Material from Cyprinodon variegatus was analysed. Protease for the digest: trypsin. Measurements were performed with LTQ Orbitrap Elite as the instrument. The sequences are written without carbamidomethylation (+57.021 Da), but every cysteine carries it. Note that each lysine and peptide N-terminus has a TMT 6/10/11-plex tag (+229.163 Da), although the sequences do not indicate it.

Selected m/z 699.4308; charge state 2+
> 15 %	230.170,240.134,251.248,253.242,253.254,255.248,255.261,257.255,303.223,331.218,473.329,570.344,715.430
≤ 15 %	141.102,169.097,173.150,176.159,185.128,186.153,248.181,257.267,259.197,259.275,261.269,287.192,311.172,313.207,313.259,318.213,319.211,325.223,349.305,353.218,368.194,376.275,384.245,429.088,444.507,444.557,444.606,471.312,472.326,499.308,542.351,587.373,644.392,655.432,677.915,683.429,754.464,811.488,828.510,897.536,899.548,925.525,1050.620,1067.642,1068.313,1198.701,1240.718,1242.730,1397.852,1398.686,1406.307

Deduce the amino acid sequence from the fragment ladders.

Taking the precursor at m/z 699.4308 with its charge of 2+, we get a neutral mass of 1396.847 Da.

y series, read from the C-terminus, beginning at water plus a proton (19.018):
y1 376.275: +357.257 = K(+229.16)
y2 473.329: +97.054 = P
y3 587.373: +114.044 = N
y4 644.392: +57.019 = G
y5 715.430: +71.038 = A
y6 828.510: +113.080 = L/I
y7 899.548: +71.038 = A
y9 1067.642: +168.094 = a gap consistent with A + P
The whole peptide (MH+) lies 330.21 above the last y ion, matching T with the terminal +229.16

The b-ion series, read from the N-terminus, with a start of 1.007 (one proton):
b1 331.218: +330.211 = T with the terminal +229.16
b3 499.308: +168.090 = a gap consistent with A + P
b4 570.344: +71.036 = A
b5 683.429: +113.085 = L/I
b6 754.464: +71.035 = A
b7 811.488: +57.024 = G
b8 925.525: +114.037 = N
(MH+ - H2O) less the final b ion: 454.32 = a gap consistent with K(+229.16) + P

Combined: T[gap 168.090]ALAGNPK. These steps give only the mass of each gap. Any L could be I.

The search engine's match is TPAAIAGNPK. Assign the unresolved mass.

PA accounts for the 168.090 gap (calc. 168.090).
Calculated mass 1396.844 Da; observed 1396.847 Da.

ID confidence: 99%
Interpreted peaks:
376.275	y1
473.329	y2
587.373	y3
644.392	y4
715.430	y5
828.510	y6
899.548	y7
1067.642	y9
331.218	b1
499.308	b3
570.344	b4
683.429	b5
754.464	b6
811.488	b7
925.525	b8
1050.620	y9-NH3
303.223	a1
471.312	a3
542.351	a4
655.432	a5
897.536	a8
1397.852	parent
240.134	int PAA
353.218	int PAAI
230.170	tag ion